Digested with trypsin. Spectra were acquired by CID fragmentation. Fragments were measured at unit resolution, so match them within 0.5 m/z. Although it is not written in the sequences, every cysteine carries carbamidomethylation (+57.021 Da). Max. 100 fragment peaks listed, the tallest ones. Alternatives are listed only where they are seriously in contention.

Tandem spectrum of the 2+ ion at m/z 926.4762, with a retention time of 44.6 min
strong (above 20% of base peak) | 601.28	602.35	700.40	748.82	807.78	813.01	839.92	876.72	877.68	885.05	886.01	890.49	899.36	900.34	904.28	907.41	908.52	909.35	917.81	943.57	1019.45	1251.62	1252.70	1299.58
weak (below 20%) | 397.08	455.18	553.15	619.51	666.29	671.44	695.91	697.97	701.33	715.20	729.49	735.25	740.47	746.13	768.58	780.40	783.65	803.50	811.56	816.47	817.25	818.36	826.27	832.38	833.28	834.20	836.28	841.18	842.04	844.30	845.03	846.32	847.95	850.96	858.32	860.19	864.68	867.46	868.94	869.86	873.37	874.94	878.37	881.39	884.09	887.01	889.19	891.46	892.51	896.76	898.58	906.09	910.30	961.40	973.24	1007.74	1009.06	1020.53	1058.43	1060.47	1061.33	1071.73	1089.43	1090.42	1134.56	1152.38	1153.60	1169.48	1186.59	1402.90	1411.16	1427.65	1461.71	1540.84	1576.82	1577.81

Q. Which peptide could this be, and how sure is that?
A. SSHIQLQDGSVVPLDEK (secure, 99%)

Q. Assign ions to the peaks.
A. 1251.62 (b12), 601.28 (y5), 839.92 (y15²⁺), 917.81 (parent-H2O²⁺), 943.57 (y9), 700.40 (y6), 1299.58 (y12), 1252.70 (b12 iso1), 602.35 (y5 iso1), 666.29 (b6), 1134.56 (b11-H2O), 1152.38 (b11), 1427.65 (y13), 553.15 (b5), 1577.81 (b15 iso1), 1461.71 (b14), 1576.82 (b15), 1540.84 (y14), 1058.43 (y10), 1186.59 (y11), 1169.48 (y11-NH3), 455.18 (b8²⁺), 701.33 (y6 iso1)